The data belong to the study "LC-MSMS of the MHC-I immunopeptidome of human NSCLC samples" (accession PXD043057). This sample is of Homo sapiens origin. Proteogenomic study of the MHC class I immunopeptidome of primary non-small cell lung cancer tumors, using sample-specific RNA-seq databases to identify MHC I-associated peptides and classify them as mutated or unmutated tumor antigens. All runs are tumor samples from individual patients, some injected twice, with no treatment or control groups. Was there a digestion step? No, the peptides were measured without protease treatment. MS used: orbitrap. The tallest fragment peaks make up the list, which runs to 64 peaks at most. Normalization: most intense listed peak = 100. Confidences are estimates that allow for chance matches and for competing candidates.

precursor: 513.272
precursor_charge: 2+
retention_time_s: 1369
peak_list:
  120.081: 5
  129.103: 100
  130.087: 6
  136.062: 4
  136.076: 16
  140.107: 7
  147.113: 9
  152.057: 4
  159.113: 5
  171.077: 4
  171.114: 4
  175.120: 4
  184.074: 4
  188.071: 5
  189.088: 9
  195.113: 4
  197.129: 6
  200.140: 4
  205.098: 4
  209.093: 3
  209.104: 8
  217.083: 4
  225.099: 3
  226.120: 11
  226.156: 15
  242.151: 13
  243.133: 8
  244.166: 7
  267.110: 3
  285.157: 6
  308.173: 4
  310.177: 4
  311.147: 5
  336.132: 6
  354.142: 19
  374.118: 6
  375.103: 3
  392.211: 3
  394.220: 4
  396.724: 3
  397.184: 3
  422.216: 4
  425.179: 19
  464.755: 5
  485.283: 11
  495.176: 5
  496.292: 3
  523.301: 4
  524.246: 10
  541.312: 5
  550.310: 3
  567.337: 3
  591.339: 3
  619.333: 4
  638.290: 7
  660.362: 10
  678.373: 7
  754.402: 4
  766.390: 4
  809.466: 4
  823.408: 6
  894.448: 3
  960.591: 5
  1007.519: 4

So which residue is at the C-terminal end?
L/I, leucine or isoleucine.

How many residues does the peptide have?
Residue count: 9.

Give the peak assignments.
y7 809.466
b2 +SE 217.083
b3 +H 354.142
b4 +A 425.179
b5 +V 524.246
b6 +N 638.290
b7 +K 766.390
b8 +Q 894.448
y2-H2O 242.151
y2-NH3 243.133
y7-NH3++ 396.724
b3-H2O 336.132
a2 189.088
a4 397.184

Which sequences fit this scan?
SEHAVNKQL
Conf.: confident

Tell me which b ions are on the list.
b2, b3, b4, b5, b6, b7 and b8.

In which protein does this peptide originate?
Cytosolic iron-sulfur assembly component 2B (CIAO2B, Q9Y3D0), residues 128 to 136.

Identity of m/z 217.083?
The peak at m/z 217.083 is assigned to b2, which represents the first 2 residues (SE), charge 1+.